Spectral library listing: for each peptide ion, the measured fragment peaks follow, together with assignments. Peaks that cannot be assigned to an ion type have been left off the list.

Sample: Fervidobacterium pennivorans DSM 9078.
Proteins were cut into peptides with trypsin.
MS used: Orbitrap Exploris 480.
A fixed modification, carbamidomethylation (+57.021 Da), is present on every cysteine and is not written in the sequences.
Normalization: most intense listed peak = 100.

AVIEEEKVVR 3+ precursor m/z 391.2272
888.48;32% y7+
871.47;6% y7-NH3+
759.44;43% y6+
630.39;18% y5+
501.36;9% y4+
501.28;20% y8++
444.74;21% y7++
435.74;30% y7-H2O++
373.26;9% y3+
371.22;14% y6-H2O++
274.19;10% y2+
175.12;30% y1+
171.11;19% b2+
143.12;100% a2+
Reliability: 0.99

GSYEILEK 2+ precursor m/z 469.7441
794.43;21% y6+
645.32;1% b6-H2O+
631.36;37% y5+
613.35;11% y5-H2O+
532.23;2% b5-H2O+
519.28;2% int. YEIL
502.32;26% y4+
485.26;1% int. EILE
460.74;3% parent-H2O++
437.16;2% b4+
419.16;3% b4-H2O+
409.17;2% a4+
406.20;11% int. YEI
397.72;3% y6++
389.24;22% y3+
388.72;1% y6-H2O++
380.14;1% int. SYE
356.22;5% int. EIL
338.21;2% int. EIL-H2O
308.12;1% b3+
293.11;23% int. YE
290.11;8% b3-H2O+
276.15;21% y2+
265.12;12% int. YE-CO
258.14;18% y2-H2O+
251.10;3% int. SY
243.13;13% int. EI
233.09;1% int. SY-H2O
227.18;4% int. IL
223.11;19% int. SY-CO
215.14;5% int. EI-CO
199.18;2% int. IL-CO
147.11;20% y1+
145.06;21% b2+
136.08;100% imm. Y
130.09;12% y1-NH3+
129.10;13% y1-H2O+
127.05;2% b2-H2O+
Reliability: 0.99

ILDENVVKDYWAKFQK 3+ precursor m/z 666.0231
1312.70;24% y10+
1213.64;26% y9+
1085.54;24% y8+
970.51;11% y7+
941.99;29% y15++
885.95;53% y14++ isotope
885.45;44% y14++
876.94;9% y14-NH3++
828.43;12% y13++ isotope
827.93;10% y13++
807.45;13% y6+
763.40;15% y12++
621.38;14% y5+
550.33;16% y4+
458.19;17% int. DENV
422.24;24% y3+
359.12;33% int. DEN
275.17;13% y2+
258.14;10% y2-NH3+
227.18;25% b2+
199.18;100% a2+
159.09;17% imm. W
147.11;17% y1+
136.08;54% imm. Y
129.10;51% y1-H2O+
120.08;27% imm. F
Reliability: 0.99